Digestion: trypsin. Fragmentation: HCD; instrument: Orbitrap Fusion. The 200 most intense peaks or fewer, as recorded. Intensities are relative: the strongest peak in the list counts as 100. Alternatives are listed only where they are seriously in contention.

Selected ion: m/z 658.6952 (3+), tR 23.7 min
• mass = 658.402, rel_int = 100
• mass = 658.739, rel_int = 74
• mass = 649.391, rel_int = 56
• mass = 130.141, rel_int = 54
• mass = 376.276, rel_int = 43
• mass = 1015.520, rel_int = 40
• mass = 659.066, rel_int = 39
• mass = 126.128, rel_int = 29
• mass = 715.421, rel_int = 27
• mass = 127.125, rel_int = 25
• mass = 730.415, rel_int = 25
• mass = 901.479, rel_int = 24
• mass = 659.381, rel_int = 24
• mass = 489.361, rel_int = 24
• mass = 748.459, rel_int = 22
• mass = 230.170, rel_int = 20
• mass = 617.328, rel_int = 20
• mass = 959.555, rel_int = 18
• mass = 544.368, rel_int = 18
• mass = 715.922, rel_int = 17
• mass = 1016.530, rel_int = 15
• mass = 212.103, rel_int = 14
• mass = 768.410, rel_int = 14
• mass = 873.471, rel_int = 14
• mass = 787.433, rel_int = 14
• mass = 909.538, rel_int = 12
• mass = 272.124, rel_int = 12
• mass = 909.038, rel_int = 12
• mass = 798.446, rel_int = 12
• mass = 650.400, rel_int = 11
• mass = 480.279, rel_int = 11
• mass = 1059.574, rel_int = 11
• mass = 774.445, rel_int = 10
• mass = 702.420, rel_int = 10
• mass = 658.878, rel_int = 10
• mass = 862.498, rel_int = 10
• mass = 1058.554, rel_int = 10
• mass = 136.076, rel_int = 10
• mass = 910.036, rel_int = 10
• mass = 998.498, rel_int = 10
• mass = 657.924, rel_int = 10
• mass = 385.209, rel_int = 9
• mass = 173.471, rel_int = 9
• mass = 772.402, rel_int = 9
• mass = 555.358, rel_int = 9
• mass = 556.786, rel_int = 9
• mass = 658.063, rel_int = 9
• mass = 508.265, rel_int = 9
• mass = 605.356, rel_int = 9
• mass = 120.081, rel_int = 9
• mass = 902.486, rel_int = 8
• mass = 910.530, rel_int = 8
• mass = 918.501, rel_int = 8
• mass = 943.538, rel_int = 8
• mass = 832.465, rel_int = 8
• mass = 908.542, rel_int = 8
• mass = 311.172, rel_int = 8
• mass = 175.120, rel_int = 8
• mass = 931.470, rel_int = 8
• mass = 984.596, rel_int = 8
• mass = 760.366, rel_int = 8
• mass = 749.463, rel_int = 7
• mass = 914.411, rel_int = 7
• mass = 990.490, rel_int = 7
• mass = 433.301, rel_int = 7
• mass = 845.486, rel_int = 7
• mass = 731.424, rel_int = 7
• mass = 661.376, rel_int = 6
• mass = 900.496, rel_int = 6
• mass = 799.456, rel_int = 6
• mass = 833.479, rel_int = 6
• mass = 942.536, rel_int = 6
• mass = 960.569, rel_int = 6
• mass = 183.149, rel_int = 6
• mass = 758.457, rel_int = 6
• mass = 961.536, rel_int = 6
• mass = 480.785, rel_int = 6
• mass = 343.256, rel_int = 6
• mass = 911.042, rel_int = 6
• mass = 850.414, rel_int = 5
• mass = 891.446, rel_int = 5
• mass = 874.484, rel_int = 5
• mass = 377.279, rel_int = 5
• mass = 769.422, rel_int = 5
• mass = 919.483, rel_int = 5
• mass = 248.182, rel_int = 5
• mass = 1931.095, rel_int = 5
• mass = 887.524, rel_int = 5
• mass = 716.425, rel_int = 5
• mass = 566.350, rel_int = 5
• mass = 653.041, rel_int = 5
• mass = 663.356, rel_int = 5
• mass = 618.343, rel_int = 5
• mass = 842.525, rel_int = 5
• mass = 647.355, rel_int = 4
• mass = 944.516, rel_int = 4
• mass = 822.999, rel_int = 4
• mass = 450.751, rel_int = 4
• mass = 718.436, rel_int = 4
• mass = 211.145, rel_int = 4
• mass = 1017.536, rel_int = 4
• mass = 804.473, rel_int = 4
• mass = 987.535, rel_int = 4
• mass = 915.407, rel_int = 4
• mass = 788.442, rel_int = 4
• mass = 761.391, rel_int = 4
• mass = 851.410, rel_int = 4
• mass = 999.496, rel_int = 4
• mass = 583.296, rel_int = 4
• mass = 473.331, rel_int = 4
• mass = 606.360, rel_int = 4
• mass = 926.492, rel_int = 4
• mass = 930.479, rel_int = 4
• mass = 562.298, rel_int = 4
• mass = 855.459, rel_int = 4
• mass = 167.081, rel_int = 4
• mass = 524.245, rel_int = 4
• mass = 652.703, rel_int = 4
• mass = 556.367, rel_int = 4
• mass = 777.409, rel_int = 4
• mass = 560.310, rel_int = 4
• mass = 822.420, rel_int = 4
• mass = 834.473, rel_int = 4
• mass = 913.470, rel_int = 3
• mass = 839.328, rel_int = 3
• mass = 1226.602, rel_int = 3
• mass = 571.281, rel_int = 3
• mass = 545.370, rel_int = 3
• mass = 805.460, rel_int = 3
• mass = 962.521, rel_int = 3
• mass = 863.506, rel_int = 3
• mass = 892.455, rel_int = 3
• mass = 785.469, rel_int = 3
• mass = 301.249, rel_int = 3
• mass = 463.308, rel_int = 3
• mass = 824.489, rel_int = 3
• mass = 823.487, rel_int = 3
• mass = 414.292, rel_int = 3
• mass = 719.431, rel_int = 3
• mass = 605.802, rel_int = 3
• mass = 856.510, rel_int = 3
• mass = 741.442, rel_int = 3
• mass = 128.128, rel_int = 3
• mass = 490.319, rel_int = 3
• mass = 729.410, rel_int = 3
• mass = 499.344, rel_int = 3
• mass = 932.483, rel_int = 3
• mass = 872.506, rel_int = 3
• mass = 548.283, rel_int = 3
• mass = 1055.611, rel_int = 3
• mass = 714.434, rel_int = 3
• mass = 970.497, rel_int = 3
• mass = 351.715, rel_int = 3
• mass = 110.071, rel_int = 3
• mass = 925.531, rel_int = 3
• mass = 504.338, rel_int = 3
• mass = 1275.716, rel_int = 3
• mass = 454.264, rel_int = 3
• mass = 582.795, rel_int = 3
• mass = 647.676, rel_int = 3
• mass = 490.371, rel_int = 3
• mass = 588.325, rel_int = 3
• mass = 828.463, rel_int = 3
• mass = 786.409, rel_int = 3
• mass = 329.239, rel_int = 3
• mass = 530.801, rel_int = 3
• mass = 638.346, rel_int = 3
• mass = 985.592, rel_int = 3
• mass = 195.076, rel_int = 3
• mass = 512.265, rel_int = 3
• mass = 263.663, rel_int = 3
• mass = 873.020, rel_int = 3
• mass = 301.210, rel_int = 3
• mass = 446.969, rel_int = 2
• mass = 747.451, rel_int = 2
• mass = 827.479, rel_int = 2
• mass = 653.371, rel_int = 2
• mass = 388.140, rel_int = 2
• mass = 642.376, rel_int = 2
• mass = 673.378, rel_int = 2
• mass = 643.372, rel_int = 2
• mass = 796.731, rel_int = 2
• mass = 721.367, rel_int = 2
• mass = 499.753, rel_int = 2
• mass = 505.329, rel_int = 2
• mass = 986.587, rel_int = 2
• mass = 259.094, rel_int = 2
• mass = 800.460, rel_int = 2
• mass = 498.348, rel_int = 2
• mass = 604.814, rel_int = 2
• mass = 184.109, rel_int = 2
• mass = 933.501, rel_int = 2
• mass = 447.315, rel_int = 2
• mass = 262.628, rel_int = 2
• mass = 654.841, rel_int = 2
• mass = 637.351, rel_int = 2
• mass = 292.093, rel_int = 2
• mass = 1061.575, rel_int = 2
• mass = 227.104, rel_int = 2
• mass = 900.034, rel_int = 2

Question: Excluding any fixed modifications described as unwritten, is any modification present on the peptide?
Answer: Yes (a TMT 6/10/11-plex tag on the N-terminus, carbamidomethylation on C3, carbamidomethylation on C12 and a TMT 6/10/11-plex tag on K14).

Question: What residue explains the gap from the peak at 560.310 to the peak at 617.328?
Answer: Here the gap is 57.018, a match for glycine (G) with its residue mass of 57.021.

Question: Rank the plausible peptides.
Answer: (+229.16)-LGC(+57.02)GIGNNPNVC(+57.02)LK(+229.16), probability 0.99

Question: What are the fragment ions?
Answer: 126.128: reporter, 127.125: reporter, 128.128: reporter, 130.141: reporter, 230.170: whole tag, 311.172: internal PNV, 343.256: b1, 376.276: y1, 377.279: y1 M+1, 480.279: y6++, 480.785: y6++ M+1, 489.361: y2, 560.310: b3, 617.328: b4, 649.391: y3, 650.400: y3 M+1, 702.420: a5, 730.415: b5, 731.424: b5 M+1, 748.459: y4, 749.463: y4 M+1, 787.433: b6, 788.442: b6 M+1, 845.486: y5-NH3, 862.498: y5, 863.506: y5 M+1, 901.479: b7, 902.486: b7 M+1, 942.536: y6-NH3, 959.555: y6, 987.535: precursor++, 998.498: b8-NH3, 999.496: b8-NH3 M+1, 1015.520: b8, 1016.530: b8 M+1, 1017.536: b8 M+2

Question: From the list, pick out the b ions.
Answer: b1, b3, b4, b5, b6, b7 and b8.